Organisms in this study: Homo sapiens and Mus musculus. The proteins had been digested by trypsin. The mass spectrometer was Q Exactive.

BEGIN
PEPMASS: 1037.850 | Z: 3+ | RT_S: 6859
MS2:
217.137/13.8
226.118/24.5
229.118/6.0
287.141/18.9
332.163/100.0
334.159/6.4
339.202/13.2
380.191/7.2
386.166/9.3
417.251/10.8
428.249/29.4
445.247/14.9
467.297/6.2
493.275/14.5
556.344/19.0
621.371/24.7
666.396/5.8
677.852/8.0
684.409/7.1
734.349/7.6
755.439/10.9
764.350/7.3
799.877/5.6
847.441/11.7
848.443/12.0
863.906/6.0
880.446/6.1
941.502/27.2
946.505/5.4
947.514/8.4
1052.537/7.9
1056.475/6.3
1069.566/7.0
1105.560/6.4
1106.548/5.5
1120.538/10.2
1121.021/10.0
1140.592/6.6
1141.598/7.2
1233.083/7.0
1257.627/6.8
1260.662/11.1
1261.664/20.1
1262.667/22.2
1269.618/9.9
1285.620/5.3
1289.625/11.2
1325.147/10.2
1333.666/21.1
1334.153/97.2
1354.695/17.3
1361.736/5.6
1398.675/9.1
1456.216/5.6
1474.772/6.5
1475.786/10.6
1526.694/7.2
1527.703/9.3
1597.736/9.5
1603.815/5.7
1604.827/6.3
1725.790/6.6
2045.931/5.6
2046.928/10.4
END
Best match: TVMIPGPQLKPEEEYEEAQGEAQKPQLA with an M+1 precursor
Assignment confidence: tentative, 50%
Other possibilities: TVMIPGPQ(deam)LKPEEEYEEAQGEAQKPQLA - speculative, 35%; other - speculative, 15%
The 1 Da shift has two readings: isotope or deamidation.
Fragment ions under the best match: b3 332.163, int. PQL 339.202, int. PGPQ 380.191, int. EAQG 386.166, a4 417.251, y4 428.249, b4 445.247, int. PQLK 467.297, int. PGPQL 493.275, y5 556.344, int. PGPQLK 621.371, y6 684.409, y7 755.439, y9 941.502, y10-NH3 1052.537, y10 1069.566, y11 1140.592, y11 isotope 1141.598, y12 1269.618, y24-NH3++ 1325.147, y24++ 1333.666, y13 1398.675, y18 2045.931, y18 isotope 2046.928